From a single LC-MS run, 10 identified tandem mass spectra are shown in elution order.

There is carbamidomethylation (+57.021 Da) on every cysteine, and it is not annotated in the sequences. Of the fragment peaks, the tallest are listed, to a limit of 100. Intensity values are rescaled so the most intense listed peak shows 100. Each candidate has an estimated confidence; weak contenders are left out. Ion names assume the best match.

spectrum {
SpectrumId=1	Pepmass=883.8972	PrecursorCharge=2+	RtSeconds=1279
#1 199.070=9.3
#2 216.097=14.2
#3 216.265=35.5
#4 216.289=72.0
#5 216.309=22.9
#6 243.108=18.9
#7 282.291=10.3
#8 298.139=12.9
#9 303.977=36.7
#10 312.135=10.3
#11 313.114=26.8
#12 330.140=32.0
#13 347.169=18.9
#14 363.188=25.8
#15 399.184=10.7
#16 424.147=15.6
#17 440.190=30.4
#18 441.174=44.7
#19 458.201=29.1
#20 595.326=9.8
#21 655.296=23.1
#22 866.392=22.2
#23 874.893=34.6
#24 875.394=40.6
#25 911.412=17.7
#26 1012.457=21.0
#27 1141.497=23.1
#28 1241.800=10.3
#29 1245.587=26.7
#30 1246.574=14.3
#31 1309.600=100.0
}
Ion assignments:
y(3)+ +SEK 363.188
y(8)+ 911.412
y(9)+ +T 1012.457
y(10)+ +E 1141.497
y(12)+ +PA 1309.600
y(12)++ 655.296
b(2)+ +QS 216.097
b(3)+ +N 330.140
b(4)+ +Q 458.201
y(12)-CH4SO+ 1245.587
b(2)-NH3+ 199.070
b(3)-H2O+ 312.135
b(3)-NH3+ 313.114
b(4)-H2O+ 440.190
b(4)-NH3+ 441.174
parent-H2O++ 874.893
parent-NH3++ 875.394
int(NQ) 243.108
int(PAE) 298.139
int(PAET) 399.184
Top candidate: QSNQPAETNSM(+15.99)SLSEK [strong, 90%]
PTMs: oxidation on M11
Monoisotopic mass: 1765.7789 Da
Explained intensity: 67%
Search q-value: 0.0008
Order not fixed by the main ion series: Q1-S2, P5-A6, N9-L13, S14-K16

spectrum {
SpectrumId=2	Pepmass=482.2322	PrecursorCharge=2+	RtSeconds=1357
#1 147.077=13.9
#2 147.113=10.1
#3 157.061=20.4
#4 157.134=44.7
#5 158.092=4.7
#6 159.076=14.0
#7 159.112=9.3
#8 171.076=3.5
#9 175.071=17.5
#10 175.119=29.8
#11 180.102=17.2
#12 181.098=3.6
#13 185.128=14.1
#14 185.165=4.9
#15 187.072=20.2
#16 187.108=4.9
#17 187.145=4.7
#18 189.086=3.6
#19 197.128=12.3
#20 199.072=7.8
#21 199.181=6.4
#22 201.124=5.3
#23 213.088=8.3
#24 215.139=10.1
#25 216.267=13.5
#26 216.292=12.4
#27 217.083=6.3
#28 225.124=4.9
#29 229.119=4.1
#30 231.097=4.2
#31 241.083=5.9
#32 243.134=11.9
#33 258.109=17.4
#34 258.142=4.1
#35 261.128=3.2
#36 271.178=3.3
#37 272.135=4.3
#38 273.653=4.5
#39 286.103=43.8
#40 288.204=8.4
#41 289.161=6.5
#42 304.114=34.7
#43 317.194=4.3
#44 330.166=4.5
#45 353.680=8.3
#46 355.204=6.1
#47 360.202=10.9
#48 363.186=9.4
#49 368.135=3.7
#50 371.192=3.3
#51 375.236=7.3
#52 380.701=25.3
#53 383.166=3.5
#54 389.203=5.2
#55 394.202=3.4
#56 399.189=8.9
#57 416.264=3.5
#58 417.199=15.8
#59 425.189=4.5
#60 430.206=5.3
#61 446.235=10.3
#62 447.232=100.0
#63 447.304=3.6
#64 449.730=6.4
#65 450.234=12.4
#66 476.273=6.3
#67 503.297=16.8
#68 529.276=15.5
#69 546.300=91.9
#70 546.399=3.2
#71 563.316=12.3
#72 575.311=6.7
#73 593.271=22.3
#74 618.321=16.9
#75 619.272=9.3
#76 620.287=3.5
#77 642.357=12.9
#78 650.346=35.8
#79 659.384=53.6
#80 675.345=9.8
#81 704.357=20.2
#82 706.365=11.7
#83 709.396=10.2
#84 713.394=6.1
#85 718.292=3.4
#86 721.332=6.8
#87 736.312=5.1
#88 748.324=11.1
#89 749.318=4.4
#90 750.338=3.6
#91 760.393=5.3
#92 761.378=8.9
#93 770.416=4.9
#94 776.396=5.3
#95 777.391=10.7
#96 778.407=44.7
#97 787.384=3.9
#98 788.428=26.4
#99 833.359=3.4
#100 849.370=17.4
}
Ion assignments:
y(1)+ +R 175.119
y(3)+ +AA 317.194
y(4)+ +E 446.235
y(5)+ +M(+15.99) 593.271
y(6)+ +L 706.365
y(6)++ 353.680
y(7)+ +A 777.391
y(7)++ 389.203
b(2)+ +DA 187.072
b(3)+ +A 258.109
b(4)+ +L 371.192
y(1)-NH3+ 158.092
y(5)-CH4SO+ 529.276
y(6)-CH4SO+ 642.357
y(7)-CH4SO+ 713.394
a(2)+ 159.076
parent-CH4SO++ 450.234
Top candidate: DAALM(+15.99)EAAR [strong, 90%]
PTMs: oxidation on M5
Monoisotopic mass: 962.4491 Da
Explained intensity: 16%
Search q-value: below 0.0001
Order not fixed by the main ion series: D1-A2
Probably mixed in: SSELVSANR/2 at m/z 481.75, with b(2)+ 175.071, y(2)+ 289.161, b(3)+ 304.114, y(3)+ 360.202, b(4)+ 417.199, y(4)+ 447.232, y(5)+ 546.300, y(6)+ 659.384, y(7)+ 788.428

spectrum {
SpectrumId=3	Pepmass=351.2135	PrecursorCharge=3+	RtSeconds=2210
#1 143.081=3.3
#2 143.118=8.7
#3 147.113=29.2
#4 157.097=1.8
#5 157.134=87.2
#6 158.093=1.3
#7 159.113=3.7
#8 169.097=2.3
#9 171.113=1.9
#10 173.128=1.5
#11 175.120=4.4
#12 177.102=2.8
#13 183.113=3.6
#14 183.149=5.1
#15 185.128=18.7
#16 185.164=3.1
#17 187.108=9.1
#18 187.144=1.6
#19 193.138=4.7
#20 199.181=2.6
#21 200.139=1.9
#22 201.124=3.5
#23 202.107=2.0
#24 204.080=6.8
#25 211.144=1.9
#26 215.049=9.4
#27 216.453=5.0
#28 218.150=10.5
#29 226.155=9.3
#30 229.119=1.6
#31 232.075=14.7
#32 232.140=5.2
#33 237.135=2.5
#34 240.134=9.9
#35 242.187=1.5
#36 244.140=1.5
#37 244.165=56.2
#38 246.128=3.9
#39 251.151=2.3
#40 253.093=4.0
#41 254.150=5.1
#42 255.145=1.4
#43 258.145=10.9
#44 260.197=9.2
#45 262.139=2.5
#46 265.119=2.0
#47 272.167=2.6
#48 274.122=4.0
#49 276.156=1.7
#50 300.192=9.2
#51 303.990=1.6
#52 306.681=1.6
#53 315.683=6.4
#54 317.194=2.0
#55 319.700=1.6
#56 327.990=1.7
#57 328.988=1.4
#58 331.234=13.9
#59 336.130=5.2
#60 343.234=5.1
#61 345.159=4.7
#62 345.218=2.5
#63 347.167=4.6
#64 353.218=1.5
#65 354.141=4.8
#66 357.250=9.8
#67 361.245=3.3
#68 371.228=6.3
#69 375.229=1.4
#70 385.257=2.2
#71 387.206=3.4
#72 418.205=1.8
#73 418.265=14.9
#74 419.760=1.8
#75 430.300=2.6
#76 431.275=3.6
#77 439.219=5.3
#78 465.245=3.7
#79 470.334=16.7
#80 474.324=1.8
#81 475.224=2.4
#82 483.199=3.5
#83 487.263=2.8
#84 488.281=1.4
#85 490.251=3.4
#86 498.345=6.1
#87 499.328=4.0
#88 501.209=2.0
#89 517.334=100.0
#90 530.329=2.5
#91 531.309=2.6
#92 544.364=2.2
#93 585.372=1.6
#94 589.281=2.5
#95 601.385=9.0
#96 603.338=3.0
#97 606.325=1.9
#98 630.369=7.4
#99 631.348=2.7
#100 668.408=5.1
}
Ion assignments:
y(1)+ +K 147.113
y(2)+ +I 260.197
y(3)+ +T 361.245
y(6)+ +GIH 668.408
y(8)++ +GL 419.760
b(2)+ +AA 143.081
y(2)-H2O+ 242.187
y(3)-H2O+ 343.234
Top candidate: AAAGLGIHTIK [strong, 90%]
PTMs: none
Monoisotopic mass: 1050.6186 Da
Explained intensity: 8%
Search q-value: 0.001
Order not fixed by the main ion series: G4-L5, G6-H8

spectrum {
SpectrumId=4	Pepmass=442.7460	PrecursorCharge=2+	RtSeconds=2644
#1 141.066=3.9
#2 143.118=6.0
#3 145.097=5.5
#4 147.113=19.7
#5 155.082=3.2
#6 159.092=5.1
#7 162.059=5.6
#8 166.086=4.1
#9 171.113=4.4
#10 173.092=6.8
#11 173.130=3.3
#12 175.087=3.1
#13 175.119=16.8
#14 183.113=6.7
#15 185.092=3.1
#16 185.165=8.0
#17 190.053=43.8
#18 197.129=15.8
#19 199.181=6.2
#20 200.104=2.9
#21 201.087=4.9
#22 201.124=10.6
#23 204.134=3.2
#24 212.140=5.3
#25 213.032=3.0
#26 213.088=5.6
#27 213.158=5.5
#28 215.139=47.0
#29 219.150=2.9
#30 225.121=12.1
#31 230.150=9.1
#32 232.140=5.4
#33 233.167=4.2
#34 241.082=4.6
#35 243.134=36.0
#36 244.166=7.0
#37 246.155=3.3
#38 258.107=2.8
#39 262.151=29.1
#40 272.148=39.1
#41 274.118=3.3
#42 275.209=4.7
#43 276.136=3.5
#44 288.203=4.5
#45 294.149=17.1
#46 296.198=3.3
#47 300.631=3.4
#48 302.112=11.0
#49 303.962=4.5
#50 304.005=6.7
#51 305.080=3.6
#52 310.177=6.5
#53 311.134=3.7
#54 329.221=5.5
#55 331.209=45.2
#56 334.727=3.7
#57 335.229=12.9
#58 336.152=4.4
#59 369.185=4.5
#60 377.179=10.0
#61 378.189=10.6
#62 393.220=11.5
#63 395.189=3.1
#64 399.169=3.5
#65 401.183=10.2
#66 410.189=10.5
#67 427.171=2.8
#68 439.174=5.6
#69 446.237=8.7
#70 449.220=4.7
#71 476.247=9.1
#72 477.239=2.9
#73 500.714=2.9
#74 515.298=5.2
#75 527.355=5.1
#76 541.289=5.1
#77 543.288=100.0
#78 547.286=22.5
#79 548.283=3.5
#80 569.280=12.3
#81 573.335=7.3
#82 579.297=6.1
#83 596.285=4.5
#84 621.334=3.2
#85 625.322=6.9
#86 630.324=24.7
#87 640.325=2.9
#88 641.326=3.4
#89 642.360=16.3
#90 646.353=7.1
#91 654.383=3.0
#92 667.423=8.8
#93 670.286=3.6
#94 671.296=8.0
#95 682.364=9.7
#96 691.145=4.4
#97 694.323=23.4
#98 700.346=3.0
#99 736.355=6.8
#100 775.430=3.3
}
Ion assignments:
y(1)+ +R 175.119
y(2)+ +G 232.140
y(3)+ +V 331.209
y(4)+ +D 446.237
y(5)+ +P 543.288
y(5)++ 272.148
y(6)+ +V 642.360
b(2)+ +EL 243.134
b(2)-H2O+ 225.121
a(2)+ 215.139
Top candidate: ELVPDVGR [very strong, 99%]
PTMs: none
Monoisotopic mass: 883.4763 Da
Explained intensity: 34%
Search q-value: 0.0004
Order not fixed by the main ion series: E1-L2

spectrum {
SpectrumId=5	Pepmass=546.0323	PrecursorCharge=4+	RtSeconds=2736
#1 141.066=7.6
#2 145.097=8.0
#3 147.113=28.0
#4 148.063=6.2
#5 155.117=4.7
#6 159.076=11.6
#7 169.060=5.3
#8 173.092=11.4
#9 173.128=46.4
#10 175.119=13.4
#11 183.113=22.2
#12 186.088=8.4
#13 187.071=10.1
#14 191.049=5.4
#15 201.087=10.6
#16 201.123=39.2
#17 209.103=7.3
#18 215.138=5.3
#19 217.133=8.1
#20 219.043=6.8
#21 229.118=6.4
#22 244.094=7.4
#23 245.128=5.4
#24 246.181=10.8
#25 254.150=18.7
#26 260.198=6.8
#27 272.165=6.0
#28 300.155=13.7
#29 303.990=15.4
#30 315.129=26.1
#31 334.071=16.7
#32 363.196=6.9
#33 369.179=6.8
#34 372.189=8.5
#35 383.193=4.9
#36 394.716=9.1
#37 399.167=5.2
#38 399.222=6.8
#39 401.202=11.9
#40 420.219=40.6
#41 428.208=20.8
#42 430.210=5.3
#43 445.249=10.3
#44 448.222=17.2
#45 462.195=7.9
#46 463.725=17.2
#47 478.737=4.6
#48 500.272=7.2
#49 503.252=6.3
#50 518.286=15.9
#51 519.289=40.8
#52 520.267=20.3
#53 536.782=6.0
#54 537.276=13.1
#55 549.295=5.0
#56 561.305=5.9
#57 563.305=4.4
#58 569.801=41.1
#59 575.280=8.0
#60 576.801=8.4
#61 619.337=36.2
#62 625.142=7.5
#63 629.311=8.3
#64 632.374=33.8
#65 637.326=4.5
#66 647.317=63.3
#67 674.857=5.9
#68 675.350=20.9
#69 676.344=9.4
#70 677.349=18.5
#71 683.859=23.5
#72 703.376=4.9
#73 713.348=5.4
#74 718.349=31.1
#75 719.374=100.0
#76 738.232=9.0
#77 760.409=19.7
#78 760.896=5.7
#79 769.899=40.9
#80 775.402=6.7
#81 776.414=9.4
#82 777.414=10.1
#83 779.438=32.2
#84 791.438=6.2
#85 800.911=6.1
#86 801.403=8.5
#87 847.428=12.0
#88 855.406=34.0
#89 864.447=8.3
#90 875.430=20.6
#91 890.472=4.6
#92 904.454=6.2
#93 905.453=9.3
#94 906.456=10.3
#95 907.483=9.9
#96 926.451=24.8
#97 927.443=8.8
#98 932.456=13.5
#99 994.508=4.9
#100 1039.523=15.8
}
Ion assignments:
y(1)+ +K 147.113
y(7)++ 478.737
y(9)++ +PV 576.801
y(13)++ 800.911
y(16)+++ +TAH 637.326
b(2)+ +SA 159.076
b(3)+ +L 272.165
b(8)+ 777.414
b(2)-H2O+ 141.066
b(3)-H2O+ 254.150
b(6)-H2O+ 563.305
Top candidate: SALTAHPVHDPVHMYQLHK [strong, 90%]
PTMs: none
Monoisotopic mass: 2180.0949 Da
Explained intensity: 7%
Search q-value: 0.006
Order not fixed by the main ion series: S1-A2, T4-H6, P7-V8, H9-D10, P11-V12, H13-H18

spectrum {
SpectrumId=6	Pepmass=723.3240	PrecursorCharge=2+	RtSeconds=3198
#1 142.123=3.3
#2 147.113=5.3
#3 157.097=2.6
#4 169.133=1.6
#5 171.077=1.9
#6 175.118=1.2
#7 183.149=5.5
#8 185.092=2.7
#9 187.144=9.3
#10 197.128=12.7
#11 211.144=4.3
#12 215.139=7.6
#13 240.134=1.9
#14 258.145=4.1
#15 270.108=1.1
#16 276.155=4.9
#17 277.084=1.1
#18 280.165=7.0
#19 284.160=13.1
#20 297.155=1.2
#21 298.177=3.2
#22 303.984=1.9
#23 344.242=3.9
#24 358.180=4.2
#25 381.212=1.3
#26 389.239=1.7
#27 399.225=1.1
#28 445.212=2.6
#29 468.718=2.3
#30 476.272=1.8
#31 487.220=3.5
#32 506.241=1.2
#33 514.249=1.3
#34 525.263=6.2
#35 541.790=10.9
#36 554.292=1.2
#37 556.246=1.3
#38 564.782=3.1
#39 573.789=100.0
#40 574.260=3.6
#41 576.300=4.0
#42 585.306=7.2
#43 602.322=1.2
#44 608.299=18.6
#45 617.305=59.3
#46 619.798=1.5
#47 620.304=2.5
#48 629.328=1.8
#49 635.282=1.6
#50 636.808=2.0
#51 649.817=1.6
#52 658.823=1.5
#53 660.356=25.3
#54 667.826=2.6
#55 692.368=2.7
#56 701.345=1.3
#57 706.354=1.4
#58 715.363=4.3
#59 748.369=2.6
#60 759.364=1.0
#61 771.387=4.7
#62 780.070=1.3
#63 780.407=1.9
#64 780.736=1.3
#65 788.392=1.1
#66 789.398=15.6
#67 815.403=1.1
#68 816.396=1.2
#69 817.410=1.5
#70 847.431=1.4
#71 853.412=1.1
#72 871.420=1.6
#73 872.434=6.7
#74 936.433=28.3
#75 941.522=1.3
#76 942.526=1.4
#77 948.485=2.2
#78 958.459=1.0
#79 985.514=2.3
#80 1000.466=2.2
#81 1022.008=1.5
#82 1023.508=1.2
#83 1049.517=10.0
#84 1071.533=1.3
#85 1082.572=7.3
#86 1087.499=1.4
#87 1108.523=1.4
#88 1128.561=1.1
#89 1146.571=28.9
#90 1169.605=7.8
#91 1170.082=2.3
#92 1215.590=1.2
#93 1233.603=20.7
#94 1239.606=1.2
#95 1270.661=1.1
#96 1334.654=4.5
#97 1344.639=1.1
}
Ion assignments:
y(1)+ +K 147.113
y(4)+ +NMN 506.241
y(5)+ +E 635.282
y(6)+ +I 748.369
y(7)+ +V 847.431
y(8)+ +T 948.485
y(9)+ +C 1108.523
Top candidate: SSYCTVIENMNK [strong, 90%]
PTMs: only the fixed ones
Monoisotopic mass: 1444.6327 Da
Explained intensity: 3%
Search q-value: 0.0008
Order not fixed by the main ion series: S1-Y3, N9-N11

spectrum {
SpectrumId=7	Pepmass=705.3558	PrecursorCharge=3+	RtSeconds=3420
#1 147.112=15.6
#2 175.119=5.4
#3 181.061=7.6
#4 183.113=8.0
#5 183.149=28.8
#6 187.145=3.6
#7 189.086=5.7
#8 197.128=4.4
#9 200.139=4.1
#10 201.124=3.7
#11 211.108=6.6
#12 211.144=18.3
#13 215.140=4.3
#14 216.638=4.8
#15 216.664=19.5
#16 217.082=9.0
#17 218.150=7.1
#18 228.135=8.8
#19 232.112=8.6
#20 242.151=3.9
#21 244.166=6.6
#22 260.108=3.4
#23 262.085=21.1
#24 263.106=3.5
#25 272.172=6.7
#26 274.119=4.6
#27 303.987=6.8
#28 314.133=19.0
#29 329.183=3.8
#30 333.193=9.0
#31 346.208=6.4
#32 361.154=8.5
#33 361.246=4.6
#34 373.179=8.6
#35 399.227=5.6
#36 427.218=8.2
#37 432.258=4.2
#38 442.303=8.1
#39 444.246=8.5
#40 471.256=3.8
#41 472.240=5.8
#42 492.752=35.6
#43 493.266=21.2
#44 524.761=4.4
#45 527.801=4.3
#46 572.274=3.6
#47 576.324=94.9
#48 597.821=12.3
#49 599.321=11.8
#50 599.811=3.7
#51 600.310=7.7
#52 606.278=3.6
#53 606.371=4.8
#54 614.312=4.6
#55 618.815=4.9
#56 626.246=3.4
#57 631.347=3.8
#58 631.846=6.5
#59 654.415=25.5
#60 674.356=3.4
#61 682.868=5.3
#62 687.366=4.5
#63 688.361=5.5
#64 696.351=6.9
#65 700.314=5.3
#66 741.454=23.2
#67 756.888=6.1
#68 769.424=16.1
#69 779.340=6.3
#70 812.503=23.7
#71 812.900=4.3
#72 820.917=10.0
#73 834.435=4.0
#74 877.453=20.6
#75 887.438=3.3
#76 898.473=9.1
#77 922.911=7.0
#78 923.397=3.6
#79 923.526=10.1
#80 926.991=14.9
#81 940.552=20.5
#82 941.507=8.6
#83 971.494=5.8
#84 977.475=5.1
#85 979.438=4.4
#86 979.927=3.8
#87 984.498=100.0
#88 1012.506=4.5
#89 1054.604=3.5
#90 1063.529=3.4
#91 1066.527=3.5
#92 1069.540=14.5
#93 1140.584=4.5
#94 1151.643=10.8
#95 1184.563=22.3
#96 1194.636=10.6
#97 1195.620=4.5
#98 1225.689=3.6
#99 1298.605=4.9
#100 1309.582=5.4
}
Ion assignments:
y(1)+ +K 147.112
y(7)+ 834.435
y(8)+ +H 971.494
y(13)++ 756.888
y(14)++ +Q 820.917
y(15)++ +L 877.453
y(16)++ +V 926.991
b(2)+ +NM(+15.99) 262.085
b(3)+ +V 361.154
y(3)-NH3++ 200.139
Top candidate: NM(+15.99)VLQEDAILHSEDSLRK [strong, 90%]
PTMs: oxidation on M2
Monoisotopic mass: 2113.0474 Da
Explained intensity: 11%
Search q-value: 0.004
Order not fixed by the main ion series: N1-M2, E6-L10, S12-R17
Probably mixed in: LNDGNEYLFQAK/2 at m/z 706.35, with y(2)+ 218.150, b(2)+ 228.135, y(3)+ 346.208, y(6)+ 769.424, y(7)+ 898.473, y(8)+ 1012.506, y(9)+ 1069.540, y(10)+ 1184.563, y(11)+ 1298.605

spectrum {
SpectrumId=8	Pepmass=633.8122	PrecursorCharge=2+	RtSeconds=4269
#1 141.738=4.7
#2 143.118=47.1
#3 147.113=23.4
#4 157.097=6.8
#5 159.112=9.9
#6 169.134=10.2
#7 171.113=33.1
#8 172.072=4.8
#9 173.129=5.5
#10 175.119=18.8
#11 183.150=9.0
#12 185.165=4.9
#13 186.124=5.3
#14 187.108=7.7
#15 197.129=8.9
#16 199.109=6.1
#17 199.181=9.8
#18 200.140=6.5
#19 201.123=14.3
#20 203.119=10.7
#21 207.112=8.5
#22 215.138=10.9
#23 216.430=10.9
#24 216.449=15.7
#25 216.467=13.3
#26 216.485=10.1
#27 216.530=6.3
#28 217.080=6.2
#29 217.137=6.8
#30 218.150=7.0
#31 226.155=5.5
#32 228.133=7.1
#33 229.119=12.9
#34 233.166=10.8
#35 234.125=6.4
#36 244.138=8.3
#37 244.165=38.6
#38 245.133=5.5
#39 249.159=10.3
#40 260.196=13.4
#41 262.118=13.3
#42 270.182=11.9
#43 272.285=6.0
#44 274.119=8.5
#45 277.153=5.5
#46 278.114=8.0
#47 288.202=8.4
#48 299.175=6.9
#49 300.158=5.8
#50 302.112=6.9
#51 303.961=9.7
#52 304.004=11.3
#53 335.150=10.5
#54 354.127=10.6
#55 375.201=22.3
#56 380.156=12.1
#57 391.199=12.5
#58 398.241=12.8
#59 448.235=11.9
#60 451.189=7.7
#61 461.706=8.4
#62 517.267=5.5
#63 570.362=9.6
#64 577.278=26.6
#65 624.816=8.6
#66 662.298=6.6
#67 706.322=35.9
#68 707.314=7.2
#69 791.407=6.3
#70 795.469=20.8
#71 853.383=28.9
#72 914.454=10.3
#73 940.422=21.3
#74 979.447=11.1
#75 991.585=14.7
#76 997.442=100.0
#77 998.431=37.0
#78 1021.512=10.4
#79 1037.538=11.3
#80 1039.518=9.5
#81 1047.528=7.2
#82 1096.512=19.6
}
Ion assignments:
y(1)+ +R 175.119
y(2)+ +C 335.150
y(3)+ +L 448.235
y(4)+ +E 577.278
y(5)+ +E 706.322
y(6)+ +F 853.383
y(7)+ +S 940.422
y(8)+ +G 997.442
y(9)+ +V 1096.512
b(2)+ +GI 171.113
b(3)+ +V 270.182
y(7)-H2O++ 461.706
a(2)+ 143.118
int(VGSF) 391.199
Top candidate: GIVGSFEELCR [very strong, 99%]
PTMs: only the fixed ones
Monoisotopic mass: 1265.6074 Da
Explained intensity: 36%
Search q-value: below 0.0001
Order not fixed by the main ion series: G1-I2

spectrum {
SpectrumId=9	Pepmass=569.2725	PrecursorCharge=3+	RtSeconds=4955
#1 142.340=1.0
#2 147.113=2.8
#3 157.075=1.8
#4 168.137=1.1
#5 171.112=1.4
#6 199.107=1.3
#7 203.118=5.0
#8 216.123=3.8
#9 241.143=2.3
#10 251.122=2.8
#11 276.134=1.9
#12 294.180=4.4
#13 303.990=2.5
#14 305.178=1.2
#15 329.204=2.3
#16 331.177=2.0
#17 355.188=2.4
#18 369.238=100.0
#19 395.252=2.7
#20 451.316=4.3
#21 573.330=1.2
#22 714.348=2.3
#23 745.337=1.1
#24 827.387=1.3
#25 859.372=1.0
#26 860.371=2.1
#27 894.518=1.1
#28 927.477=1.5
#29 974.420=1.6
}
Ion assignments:
y(1)+ +K 147.113
y(3)+ +GT 305.178
y(8)+ 927.477
y(13)++ 714.348
a(2)+ 251.122
Top candidate: FMDSAQVAHWLDGTK [strong, 90%]
PTMs: none
Monoisotopic mass: 1704.7930 Da
Explained intensity: 7%
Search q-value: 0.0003
Order not fixed by the main ion series: F1-M2, D3-V7, A8-D12, G13-T14

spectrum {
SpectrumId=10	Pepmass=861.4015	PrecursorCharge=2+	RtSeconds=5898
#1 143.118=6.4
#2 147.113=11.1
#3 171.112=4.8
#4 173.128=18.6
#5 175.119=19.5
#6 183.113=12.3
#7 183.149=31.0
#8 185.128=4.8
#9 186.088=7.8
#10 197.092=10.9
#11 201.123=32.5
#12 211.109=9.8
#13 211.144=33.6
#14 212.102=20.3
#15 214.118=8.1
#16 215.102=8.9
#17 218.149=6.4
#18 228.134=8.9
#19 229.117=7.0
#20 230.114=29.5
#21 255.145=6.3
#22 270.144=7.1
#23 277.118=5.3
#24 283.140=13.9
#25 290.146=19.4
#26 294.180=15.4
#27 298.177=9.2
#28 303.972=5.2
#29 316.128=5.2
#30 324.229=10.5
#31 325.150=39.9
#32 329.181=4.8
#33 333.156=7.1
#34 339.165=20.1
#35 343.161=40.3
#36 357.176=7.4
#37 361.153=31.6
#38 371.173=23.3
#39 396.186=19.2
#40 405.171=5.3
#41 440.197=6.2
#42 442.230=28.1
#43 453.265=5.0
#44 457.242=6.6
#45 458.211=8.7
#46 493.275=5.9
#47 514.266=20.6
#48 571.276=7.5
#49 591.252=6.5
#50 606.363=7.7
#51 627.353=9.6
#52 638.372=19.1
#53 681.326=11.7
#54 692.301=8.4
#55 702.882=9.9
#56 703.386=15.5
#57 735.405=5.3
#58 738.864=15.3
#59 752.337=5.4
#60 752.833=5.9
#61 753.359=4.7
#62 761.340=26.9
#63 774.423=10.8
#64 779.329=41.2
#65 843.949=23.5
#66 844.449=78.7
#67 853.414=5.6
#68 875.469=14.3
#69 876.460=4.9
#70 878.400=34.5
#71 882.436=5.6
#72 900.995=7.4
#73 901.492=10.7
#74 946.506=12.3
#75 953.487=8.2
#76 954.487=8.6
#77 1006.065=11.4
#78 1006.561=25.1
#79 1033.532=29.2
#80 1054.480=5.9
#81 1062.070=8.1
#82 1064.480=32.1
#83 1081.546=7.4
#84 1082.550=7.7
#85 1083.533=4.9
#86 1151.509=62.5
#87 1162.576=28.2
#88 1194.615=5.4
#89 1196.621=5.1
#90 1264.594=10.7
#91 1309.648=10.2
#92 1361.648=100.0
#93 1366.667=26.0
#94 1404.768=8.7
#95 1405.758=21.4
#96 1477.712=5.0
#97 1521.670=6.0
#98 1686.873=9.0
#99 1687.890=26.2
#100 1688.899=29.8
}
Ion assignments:
y(1)+ +R 175.119
y(2)+ +D 290.146
y(3)+ +D 405.171
y(4)+ +W 591.252
y(5)+ +T 692.301
y(6)+ +S 779.329
y(7)+ +V 878.400
y(8)+ +W 1064.480
y(9)+ +S 1151.509
y(10)+ +I 1264.594
y(11)+ +P 1361.648
y(11)++ 681.326
y(12)+ +C 1521.670
y(12)++ 761.340
b(2)+ +SL 201.123
b(3)+ +C 361.153
b(4)+ +P 458.211
y(12)-H2O++ 752.337
y(12)-NH3++ 752.833
b(2)-H2O+ 183.113
b(4)-H2O+ 440.197
a(2)+ 173.128
a(3)+ 333.156
int(PIS) 298.177
int(LCP) 371.173
Top candidate: SLCPISWVSTWDDR [very strong, 99%]
PTMs: only the fixed ones
Monoisotopic mass: 1720.7879 Da
Explained intensity: 34%
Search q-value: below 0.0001
Order not fixed by the main ion series: S1-L2

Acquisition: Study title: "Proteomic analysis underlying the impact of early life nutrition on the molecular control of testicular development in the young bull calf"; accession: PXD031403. The sample is from Bos taurus. Experimental condition: material: testes parenchyma. The enzyme used for digestion was trypsin. Acquired on Q Exactive with HCD.